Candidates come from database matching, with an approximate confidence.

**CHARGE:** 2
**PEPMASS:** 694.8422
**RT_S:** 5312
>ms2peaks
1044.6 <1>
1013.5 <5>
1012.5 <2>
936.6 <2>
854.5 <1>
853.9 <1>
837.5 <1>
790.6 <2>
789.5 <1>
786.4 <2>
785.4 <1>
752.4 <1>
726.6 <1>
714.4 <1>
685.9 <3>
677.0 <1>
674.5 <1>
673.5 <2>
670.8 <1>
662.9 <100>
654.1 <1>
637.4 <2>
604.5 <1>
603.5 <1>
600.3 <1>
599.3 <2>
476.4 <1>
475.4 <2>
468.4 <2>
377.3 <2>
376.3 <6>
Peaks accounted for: b6+ at 936.6, parent-H2O++ at 685.9
Call: (+229.16)-DYESLVM(+15.99)MR, uncertain, 50% or (+229.16)-DYESLVMM(+15.99)R, outside chance, 35%
The peaks do not settle the modification site.

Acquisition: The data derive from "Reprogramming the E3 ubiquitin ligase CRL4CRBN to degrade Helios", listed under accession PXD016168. The sample material stems from Homo sapiens. Digestion was done with trypsin. Recorded with CID fragmentation (instrument: Orbitrap Fusion Lumos). MS2 resolution: low (0.5 m/z tolerance).